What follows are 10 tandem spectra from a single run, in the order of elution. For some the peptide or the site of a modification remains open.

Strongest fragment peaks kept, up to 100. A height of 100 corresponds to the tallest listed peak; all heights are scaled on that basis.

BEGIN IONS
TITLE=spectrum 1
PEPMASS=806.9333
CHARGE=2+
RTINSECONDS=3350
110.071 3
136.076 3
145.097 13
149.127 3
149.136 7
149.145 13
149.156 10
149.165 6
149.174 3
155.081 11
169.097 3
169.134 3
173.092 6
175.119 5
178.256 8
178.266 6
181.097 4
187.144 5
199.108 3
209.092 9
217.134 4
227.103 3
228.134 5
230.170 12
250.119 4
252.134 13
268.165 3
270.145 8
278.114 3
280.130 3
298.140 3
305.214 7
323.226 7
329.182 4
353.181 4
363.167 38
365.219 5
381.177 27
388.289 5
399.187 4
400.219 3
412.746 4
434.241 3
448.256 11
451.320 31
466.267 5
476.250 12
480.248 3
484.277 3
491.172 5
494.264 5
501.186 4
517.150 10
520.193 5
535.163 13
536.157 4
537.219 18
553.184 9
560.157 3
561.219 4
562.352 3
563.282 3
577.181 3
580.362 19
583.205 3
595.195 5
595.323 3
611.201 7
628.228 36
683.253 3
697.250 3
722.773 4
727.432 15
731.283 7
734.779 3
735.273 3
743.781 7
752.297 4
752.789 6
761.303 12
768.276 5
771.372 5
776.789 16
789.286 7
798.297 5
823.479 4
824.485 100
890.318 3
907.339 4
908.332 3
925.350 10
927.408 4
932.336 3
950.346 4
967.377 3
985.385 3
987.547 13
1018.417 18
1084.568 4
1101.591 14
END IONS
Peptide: EPATINYPFEK[TMTpro]
Assignment confidence: almost certain, 99%
PTMs: a TMTpro tag on K11; Monoisotopic mass: 1611.8469 Da; Protein's organism: Mus musculus; Order not fixed by the main ion series: E1-P2
Fragment ions: immonium Y = 136.08, a_2 = 199.11, b_2-H2O = 209.09, b_2 = 227.10, a_3 = 270.15, b_3-H2O = 280.13, b_3 = 298.14, whole tag = 305.21, TIN internal = 329.18, b_4-H2O = 381.18, b_4 = 399.19, ATIN internal = 400.22, y_1 = 451.32, b_5-H2O = 494.26, y_2-H2O = 562.35, y_2 = 580.36, y_3 = 727.43, b_7-H2O = 771.37, y_4 = 824.49, y_5 = 987.55, y_6-NH3 = 1084.57, y_6 = 1101.59

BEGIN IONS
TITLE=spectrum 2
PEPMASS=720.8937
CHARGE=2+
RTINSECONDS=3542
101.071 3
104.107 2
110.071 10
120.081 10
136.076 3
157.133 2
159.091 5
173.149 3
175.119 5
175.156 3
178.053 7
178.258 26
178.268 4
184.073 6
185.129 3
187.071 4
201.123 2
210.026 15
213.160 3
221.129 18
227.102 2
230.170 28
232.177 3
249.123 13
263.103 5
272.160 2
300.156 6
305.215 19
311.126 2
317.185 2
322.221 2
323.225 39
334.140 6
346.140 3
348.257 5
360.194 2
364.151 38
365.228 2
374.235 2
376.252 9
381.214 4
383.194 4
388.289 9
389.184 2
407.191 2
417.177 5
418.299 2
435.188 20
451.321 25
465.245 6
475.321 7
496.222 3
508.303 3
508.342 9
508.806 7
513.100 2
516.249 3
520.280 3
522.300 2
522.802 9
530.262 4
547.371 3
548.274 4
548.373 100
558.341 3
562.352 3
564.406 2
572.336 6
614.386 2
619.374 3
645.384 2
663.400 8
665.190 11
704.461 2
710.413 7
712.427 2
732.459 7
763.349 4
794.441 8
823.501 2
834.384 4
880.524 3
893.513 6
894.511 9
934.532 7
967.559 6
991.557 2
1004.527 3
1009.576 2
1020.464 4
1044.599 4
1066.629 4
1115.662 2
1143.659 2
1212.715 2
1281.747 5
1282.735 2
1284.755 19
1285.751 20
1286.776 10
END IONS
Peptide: TFDAIVMDPK[TMTpro]
Assignment confidence: almost certain, 99%
PTMs: a TMTpro tag on K10; Monoisotopic mass: 1439.7655 Da; Protein's organism: Mus musculus; Order not fixed by the main ion series: T1-F2
Fragment ions: immonium F = 120.08, a_2 = 221.13, b_2 = 249.12, DAI internal = 300.16, whole tag = 305.22, FDA internal = 334.14, b_3-H2O = 346.14, b_3 = 364.15, a_4 = 407.19, b_4-H2O = 417.18, b_4 = 435.19, y_1 = 451.32, a_5 = 520.28, b_5-H2O = 530.26, b_5 = 548.27, y_2 = 548.37, y_3-H2O = 645.38, y_3 = 663.40, y_4 = 794.44, y_5 = 893.51

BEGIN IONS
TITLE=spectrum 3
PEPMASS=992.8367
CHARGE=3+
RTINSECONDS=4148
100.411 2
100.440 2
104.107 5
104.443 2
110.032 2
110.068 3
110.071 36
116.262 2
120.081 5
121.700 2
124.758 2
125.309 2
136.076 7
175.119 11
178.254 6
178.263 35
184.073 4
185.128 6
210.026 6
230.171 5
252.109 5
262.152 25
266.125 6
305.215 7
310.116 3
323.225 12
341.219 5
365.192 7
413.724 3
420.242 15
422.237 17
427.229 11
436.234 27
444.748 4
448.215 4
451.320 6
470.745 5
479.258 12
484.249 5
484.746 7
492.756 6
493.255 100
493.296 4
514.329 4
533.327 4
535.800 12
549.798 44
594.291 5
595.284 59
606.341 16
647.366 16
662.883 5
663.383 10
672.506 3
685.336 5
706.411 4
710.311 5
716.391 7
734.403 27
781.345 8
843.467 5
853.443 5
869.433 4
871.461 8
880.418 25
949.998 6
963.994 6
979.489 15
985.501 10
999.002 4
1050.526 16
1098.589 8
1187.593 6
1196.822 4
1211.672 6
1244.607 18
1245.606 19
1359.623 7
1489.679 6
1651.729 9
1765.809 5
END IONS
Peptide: [TMTpro]-DLNSHNILLYEDGHAVVADFGESR via the M+1 peak
Assignment confidence: almost certain, 99%
PTMs: a TMTpro tag on the N-terminus; Monoisotopic mass: 2974.4746 Da; Protein's organism: Mus musculus; Order not fixed by the main ion series: Y10-E11, G21-E22
Fragment ions: immonium H = 110.07, immonium F = 120.08, immonium Y = 136.08, y_1 = 175.12, HN internal = 252.11, y_2 = 262.15, GHA internal = 266.13, whole tag = 305.22, DGH internal = 310.12, NIL internal = 341.22, HNI internal = 365.19, b_1 = 420.24, b_5-H2O^2+ = 427.23, b_5^2+ = 436.23, y_4 = 448.22, b_6-H2O^2+ = 484.25, b_6-NH3^2+ = 484.75, b_6^2+ = 493.26, b_2 = 533.33, b_7^2+ = 549.80, y_11^2+ = 594.29, y_5 = 595.28, b_8^2+ = 606.34, b_3 = 647.37, b_9^2+ = 662.88, b_9^2+ 13C = 663.38, a_4 = 706.41, y_6 = 710.31, b_4-H2O = 716.39, b_4 = 734.40, y_7 = 781.35, a_5 = 843.47, b_5-H2O = 853.44, b_5 = 871.46, y_8 = 880.42, y_9 = 979.49, b_6 = 985.50, b_15^2+ = 999.00, y_10 = 1050.53, b_7 = 1098.59, y_11 = 1187.59, b_8 = 1211.67, y_12 = 1244.61, y_12 13C = 1245.61, y_13 = 1359.62, y_15 = 1651.73

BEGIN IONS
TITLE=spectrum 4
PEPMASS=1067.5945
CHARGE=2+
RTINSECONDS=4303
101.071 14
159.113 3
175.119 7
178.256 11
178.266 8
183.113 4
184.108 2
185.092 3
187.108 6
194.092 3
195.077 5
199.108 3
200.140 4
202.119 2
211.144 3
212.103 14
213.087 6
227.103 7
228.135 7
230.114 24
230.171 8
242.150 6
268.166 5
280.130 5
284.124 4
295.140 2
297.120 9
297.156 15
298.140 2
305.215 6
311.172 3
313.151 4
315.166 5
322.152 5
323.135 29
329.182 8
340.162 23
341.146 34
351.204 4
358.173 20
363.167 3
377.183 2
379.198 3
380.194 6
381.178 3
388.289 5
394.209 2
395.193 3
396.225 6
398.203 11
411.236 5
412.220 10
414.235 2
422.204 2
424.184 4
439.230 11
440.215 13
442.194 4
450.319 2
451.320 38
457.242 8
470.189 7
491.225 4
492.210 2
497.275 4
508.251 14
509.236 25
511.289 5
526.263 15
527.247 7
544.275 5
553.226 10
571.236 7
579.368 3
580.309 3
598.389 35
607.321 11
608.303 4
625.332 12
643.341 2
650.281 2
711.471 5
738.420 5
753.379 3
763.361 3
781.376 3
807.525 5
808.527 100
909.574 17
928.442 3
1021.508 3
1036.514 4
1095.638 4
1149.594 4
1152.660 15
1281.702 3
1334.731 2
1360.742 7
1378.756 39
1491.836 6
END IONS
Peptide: QTQVSVLPEGGETPLFK[TMTpro]
Assignment confidence: almost certain, 99%
PTMs: a TMTpro tag on K17; Monoisotopic mass: 2133.1642 Da; Order not fixed by the main ion series: Q1-T2, G11-E12
Fragment ions: a_1 = 101.07, VS-CO internal = 159.11, VS internal = 187.11, TP internal = 199.11, QV-CO internal = 200.14, a_2 = 202.12, LP internal = 211.14, b_2-H2O = 212.10, b_2-NH3 = 213.09, PE internal = 227.10, QV internal = 228.14, b_2 = 230.11, PEG internal = 284.12, QVS-H2O internal = 297.16, whole tag = 305.22, TQV-H2O internal = 311.17, QVS internal = 315.17, TQV internal = 329.18, b_3-H2O = 340.16, b_3-NH3 = 341.15, b_3 = 358.17, QVSV internal = 414.24, b_4-H2O = 439.23, b_4-NH3 = 440.22, y_1 = 451.32, b_4 = 457.24, PEGGE internal = 470.19, b_5-H2O = 526.26, b_5-NH3 = 527.25, b_5 = 544.28, PEGGET internal = 571.24, y_2 = 598.39, b_6-H2O = 625.33, b_6 = 643.34, y_3 = 711.47, b_7-H2O = 738.42, y_4 = 808.53, y_5 = 909.57, y_7 = 1095.64, y_8 = 1152.66, y_9 = 1281.70, y_10-H2O = 1360.74, y_10 = 1378.76, y_11 = 1491.84

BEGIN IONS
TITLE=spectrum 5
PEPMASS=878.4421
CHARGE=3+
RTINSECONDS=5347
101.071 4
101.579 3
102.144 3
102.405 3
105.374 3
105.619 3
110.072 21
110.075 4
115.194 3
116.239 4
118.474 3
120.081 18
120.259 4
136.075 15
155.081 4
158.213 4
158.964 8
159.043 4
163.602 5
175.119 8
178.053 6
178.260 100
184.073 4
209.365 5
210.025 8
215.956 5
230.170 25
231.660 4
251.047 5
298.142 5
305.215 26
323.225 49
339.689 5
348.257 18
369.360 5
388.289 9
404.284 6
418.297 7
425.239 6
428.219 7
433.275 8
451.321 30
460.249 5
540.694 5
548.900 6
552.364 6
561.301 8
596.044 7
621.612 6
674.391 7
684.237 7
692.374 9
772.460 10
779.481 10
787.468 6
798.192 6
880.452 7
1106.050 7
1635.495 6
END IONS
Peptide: [TMTpro]-QMQYLDSM[Oxidation]NGEDLLLTGEVR via the M+1 peak
Assignment confidence: more likely than not, 80%
Also possible: [TMTpro]-QMQYLDSM[Oxidation]N[Deamidated]GEDLLLTGEVR (less likely, 5%)
A deamidated peptide is hard to tell from a heavier isotope of the unmodified one.
Protein's organism: Mus musculus
Fragment ions (best match): immonium Q = 101.07, immonium Y = 136.08, y_1 = 175.12, whole tag = 305.22, b_1 = 433.28, y_4 = 460.25, y_5 = 561.30, y_6 = 674.39, b_3 = 692.37, y_7 = 787.47

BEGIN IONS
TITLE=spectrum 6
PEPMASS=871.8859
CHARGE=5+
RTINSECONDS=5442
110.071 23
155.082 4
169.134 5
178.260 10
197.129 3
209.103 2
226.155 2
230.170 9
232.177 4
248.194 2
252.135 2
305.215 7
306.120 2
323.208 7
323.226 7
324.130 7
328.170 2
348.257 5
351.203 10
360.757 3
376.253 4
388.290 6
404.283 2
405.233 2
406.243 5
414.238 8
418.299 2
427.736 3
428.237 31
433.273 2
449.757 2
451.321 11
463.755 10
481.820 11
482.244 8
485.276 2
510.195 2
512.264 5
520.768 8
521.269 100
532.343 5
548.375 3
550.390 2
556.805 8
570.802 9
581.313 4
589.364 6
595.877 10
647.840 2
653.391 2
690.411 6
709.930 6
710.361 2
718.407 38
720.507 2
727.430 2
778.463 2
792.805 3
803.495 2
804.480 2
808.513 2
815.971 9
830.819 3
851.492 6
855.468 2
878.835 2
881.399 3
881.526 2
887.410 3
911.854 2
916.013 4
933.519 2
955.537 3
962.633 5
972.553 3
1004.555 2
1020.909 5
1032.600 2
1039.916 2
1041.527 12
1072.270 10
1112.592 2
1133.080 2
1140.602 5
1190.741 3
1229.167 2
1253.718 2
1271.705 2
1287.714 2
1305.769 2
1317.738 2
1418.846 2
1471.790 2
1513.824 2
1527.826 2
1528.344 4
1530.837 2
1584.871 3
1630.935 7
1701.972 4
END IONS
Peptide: [TMTpro]-AGVGEHADVPGPVMVEEK[TMTpro]LEAPDIDLDLELRK[TMTpro] via the M+1 peak
Assignment confidence: almost certain, 99%
PTMs: a TMTpro tag on the N-terminus, a TMTpro tag on K18 and a TMTpro tag on K32; Monoisotopic mass: 4353.3712 Da; Order not fixed by the main ion series: P12-V13, P22-D23, L26-D27, L28-E29, L30-R31
Fragment ions: immonium H = 110.07, PG internal = 155.08, VP-CO internal = 169.13, VP internal = 197.13, HA internal = 209.10, PGP internal = 252.14, whole tag = 305.22, GEH-H2O internal = 306.12, GEH internal = 324.13, PVM internal = 328.17, a_1 = 348.26, VPGP internal = 351.20, y_3^2+ = 360.76, b_1 = 376.25, b_6^2+ = 428.24, b_2 = 433.27, y_1 = 451.32, b_7^2+ = 463.76, y_5^2+ = 481.82, PGPVM internal = 482.24, b_8-H2O^2+ = 512.26, b_8^2+ = 521.27, b_3 = 532.34, b_9^2+ = 570.80, PGPVMV internal = 581.31, b_4 = 589.36, y_7^2+ = 595.88, b_11^2+ = 647.84, y_8^2+ = 653.39, a_5 = 690.41, y_9^2+ = 709.93, b_5 = 718.41, y_3 = 720.51, y_15^3+ = 792.81, EEK[TMTpro]L internal = 804.48, y_11^2+ = 815.97, y_12^2+ = 851.49, b_6 = 855.47, y_17^3+ = 878.84, y_18^3+ = 911.85, y_13^2+ = 916.01, y_19^3+ = 955.54, y_5 = 962.63, y_14^2+ = 972.55, y_21^3+ = 1020.91, y_22^3+ = 1039.92, b_8 = 1041.53, y_23^3+ = 1072.27, b_9 = 1140.60, y_7 = 1190.74, y_8 = 1305.77, y_17^2+ = 1317.74, y_9 = 1418.85, y_11 = 1630.94, y_12 = 1701.97

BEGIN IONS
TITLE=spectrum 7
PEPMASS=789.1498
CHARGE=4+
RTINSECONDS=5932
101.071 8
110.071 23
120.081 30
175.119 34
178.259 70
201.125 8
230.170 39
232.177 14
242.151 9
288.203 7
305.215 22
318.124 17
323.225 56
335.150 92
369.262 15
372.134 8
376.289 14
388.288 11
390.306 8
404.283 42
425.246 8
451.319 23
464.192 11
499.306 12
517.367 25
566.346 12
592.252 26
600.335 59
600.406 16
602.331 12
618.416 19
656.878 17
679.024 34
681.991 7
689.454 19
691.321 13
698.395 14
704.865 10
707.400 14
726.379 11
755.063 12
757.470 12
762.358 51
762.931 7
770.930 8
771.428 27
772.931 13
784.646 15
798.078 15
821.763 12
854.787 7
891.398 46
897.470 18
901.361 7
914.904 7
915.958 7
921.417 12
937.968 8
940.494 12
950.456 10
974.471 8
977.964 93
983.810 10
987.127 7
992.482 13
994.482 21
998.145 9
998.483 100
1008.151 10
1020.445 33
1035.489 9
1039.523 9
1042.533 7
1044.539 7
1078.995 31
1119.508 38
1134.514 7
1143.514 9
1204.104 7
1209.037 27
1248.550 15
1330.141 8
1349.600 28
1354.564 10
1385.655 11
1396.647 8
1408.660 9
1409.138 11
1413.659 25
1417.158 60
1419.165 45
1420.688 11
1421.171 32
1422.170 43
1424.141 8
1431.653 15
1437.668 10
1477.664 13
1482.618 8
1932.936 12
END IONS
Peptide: unidentified

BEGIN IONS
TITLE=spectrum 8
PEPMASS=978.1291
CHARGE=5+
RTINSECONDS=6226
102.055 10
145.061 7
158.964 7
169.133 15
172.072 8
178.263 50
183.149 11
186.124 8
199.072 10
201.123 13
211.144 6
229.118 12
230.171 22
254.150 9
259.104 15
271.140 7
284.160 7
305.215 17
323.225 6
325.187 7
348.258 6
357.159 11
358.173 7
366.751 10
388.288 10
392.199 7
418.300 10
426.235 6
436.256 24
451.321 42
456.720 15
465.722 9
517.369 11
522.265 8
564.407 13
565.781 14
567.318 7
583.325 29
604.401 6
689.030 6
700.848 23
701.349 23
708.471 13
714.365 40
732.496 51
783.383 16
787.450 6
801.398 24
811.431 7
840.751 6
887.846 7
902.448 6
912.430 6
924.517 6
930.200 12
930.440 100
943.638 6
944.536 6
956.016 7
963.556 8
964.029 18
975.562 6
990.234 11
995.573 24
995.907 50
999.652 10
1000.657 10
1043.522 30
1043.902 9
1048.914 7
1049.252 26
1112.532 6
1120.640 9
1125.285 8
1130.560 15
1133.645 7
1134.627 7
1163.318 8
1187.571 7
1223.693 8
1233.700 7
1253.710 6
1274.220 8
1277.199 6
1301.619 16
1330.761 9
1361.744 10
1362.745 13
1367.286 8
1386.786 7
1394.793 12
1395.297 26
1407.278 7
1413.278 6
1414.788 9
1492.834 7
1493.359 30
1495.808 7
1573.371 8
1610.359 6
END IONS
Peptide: [TMTpro]-MFMSELSGNVIDIC[Carbamidomethyl]PVGALTSK[TMTpro]PYAFTARPWETRK[TMTpro] via the M+1 peak
Assignment confidence: almost certain, 99%
PTMs: a TMTpro tag on the N-terminus, carbamidomethylation on C14, a TMTpro tag on K22 and a TMTpro tag on K35; Monoisotopic mass: 4884.5951 Da; Protein's organism: Mus musculus; Order not fixed by the main ion series: V10-I13, P15-V16, G17-A18, S21-K22, P23-R29, P30-E32, T33-R34
Fragment ions: immonium E = 102.06, PVG internal = 254.15, SGN internal = 259.10, GNV internal = 271.14, whole tag = 305.22, PVGA internal = 325.19, C[Carbamidomethyl]PV internal = 357.16, SGNV internal = 358.17, b_1 = 436.26, y_1 = 451.32, b_2 = 583.33, y_3 = 708.47, b_3 = 714.37, b_4-H2O = 783.38, b_4 = 801.40, a_5 = 902.45, b_5-H2O = 912.43, y_19^3+ = 930.20, b_5 = 930.44, y_13^2+ = 964.03, y_21^3+ = 995.57, y_21^3+ 13C = 995.91, b_6 = 1043.52, y_22^3+ = 1048.91, y_22^3+ 13C = 1049.25, y_6 = 1120.64, b_7 = 1130.56, b_8 = 1187.57, y_15^2+ = 1223.69, y_16^2+ = 1274.22, b_9 = 1301.62, y_17^2+ = 1330.76, y_19^2+ = 1394.79, y_19^2+ 13C = 1395.30

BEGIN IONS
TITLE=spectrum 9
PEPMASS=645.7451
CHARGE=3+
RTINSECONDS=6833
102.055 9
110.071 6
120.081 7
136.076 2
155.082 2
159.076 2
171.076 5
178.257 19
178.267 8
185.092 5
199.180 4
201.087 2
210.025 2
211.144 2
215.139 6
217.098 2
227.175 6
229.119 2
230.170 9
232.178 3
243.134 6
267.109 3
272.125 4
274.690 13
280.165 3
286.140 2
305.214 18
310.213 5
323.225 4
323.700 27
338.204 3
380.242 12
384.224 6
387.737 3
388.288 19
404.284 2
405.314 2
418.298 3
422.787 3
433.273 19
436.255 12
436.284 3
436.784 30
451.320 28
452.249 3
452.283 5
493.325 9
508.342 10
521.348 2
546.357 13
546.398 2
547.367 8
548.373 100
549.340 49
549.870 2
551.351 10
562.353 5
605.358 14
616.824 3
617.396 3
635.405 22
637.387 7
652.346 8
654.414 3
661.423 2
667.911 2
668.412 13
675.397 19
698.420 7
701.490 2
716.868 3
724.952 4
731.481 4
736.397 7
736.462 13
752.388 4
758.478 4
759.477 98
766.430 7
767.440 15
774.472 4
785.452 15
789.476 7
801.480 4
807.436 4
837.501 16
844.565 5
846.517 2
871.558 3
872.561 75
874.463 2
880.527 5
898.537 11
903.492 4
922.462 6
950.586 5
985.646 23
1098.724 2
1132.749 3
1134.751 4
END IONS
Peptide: [TMTpro]-MIPLILLTTSPK[TMTpro]
Assignment confidence: almost certain, 99%
PTMs: a TMTpro tag on the N-terminus and a TMTpro tag on K12; Monoisotopic mass: 1934.2135 Da; Order not fixed by the main ion series: P3-L4
Fragment ions: SP internal = 185.09, LI-CO internal = 199.18, IP internal = 211.14, LT internal = 215.14, LI internal = 227.18, y_2^2+ = 274.69, TSP internal = 286.14, whole tag = 305.21, b_1 = 436.26, y_1 = 451.32, a_2 = 521.35, y_2 = 548.37, b_2 = 549.34, y_3-H2O = 617.40, y_3 = 635.41, a_4 = 731.48, b_4 = 759.48, y_5 = 837.50, a_5 = 844.57, b_5 = 872.56, y_6 = 950.59, b_6 = 985.65, b_7 = 1098.72

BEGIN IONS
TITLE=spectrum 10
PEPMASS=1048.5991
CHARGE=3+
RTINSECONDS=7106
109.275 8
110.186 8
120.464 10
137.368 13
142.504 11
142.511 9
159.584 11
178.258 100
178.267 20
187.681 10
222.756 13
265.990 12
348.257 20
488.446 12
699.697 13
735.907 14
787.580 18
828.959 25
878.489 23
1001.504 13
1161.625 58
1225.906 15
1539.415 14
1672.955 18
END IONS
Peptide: [TMTpro]-FLNK[TMTpro]EDDSVVLIPLSEVFQVSR via the M+1 peak
Assignment confidence: about even, 60%
Fragment ions: b_7^2+ = 735.91, b_9^2+ = 828.96, b_10^2+ = 878.49, y_10 = 1161.63, y_15 = 1672.96

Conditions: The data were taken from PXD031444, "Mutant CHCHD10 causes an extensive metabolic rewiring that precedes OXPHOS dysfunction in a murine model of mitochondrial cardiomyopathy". Origin (species): Mus musculus. Experimental condition: material: heart. Enzymatic digestion was performed using trypsin. Acquisition: HCD on Orbitrap Fusion Lumos.